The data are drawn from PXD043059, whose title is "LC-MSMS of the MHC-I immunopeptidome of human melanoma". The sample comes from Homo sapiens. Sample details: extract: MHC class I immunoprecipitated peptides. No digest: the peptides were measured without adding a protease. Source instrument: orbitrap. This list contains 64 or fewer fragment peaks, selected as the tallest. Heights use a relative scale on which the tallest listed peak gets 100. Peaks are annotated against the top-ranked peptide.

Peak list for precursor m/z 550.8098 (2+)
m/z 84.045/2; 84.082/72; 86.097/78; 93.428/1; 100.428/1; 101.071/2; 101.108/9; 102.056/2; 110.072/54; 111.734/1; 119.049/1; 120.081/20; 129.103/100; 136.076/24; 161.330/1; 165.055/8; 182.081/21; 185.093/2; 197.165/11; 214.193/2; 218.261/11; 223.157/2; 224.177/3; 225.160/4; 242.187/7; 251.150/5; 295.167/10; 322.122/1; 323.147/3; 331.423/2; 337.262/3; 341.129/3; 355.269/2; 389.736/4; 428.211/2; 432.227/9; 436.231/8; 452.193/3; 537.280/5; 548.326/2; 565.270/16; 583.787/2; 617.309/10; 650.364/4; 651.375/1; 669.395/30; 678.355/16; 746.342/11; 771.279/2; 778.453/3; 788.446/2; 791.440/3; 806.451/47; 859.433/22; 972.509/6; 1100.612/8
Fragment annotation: 182.081 y1 +Y, 295.167 y2 +I, 432.227 y3 +H, 617.309 y6 +GGA, 746.342 y7 +E, 859.433 y8 +I, 972.509 y9 +L, 242.187 b2 +KL, 355.269 b3 +I, 669.395 b7, 806.451 b8 +H, 224.177 b2-18, 225.160 b2-17, 337.262 b3-18, 651.375 b7-18, 788.446 b8-18, 101.108 a1, 214.193 a2, 778.453 a8, 1100.612 precursor, 223.157 internal HI-28, 251.150 internal HI, 323.147 internal GGAH, 84.045 immonium E-18, 84.082 immonium K-17, 86.097 immonium L/I, 102.056 immonium E, 110.072 immonium H, 136.076 immonium Y
Suggested sequence: KLIEGGAHIY
Probability correct: 99%
Modified residues: none
Calculated monoisotopic mass: 1099.6026 Da
Mass error: +2.2 ppm
Source protein: NADPH--cytochrome P450 reductase (POR, P16435)
Location: 618-627
Neutral mass: 1099.605 Da
Residues the ladder does not order: G5-A7